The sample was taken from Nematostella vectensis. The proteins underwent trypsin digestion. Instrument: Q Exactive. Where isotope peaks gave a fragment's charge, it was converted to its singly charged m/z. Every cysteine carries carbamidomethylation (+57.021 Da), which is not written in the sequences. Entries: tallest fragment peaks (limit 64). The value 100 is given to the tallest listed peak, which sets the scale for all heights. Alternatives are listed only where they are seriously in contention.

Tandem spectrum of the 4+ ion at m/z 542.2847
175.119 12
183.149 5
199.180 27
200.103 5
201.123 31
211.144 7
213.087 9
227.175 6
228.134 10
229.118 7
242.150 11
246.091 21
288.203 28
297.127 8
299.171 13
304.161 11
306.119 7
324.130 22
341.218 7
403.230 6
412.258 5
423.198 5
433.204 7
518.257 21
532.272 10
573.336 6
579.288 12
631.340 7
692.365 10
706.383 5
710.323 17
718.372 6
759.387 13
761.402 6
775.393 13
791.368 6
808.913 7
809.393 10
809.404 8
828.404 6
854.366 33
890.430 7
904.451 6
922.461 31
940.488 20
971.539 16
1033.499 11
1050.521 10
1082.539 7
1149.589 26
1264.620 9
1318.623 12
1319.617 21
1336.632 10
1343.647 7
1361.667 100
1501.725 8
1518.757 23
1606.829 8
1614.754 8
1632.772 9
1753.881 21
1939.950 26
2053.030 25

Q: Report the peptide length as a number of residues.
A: 19 amino acid residues.

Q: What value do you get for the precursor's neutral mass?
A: M = (m/z − 1.00728) × 4 = 2165.110 Da.

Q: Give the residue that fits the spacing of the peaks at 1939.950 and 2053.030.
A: For a gap of 113.080, the match is leucine or isoleucine (L/I), with residue mass 113.084.

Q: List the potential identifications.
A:
- LLGEHVGVPDVQFDKVEER (99%)

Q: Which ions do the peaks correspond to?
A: {"175.12": "y1", "199.18": "a2", "201.12": "int(VE-28)", "213.09": "int(PD)", "227.18": "b2", "228.13": "int(VQ)", "229.12": "int(VE)", "304.16": "y2", "306.12": "int(GEH-18)", "324.13": "int(GEH)", "403.23": "b8^2+", "423.20": "int(GEHV)", "433.20": "y3", "532.27": "y4", "706.38": "b7", "759.39": "y13^2+", "775.39": "y6", "808.91": "y14^2+", "904.45": "y7-18", "922.46": "y7", "1033.50": "y8-17", "1050.52": "y8", "1149.59": "y9", "1264.62": "y10", "1343.65": "y11-18", "1361.67": "y11", "1753.88": "y15", "1939.95": "y17", "2053.03": "y18"}

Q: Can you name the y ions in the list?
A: y1, y2, y3, y4, y6, y7, y8, y9, y10, y11, y13, y14, y15, y17 and y18.

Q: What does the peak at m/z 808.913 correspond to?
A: The ion y14^2+ gives the peak at m/z 808.913; it corresponds to the last 14 residues (VGVPDVQFDKVEER), charge 2+.

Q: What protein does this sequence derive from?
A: NAD-dependent epimerase/dehydratase domain-containing protein (NEMVEDRAFT_v1g200983, A7RRD1), residues 552 to 570.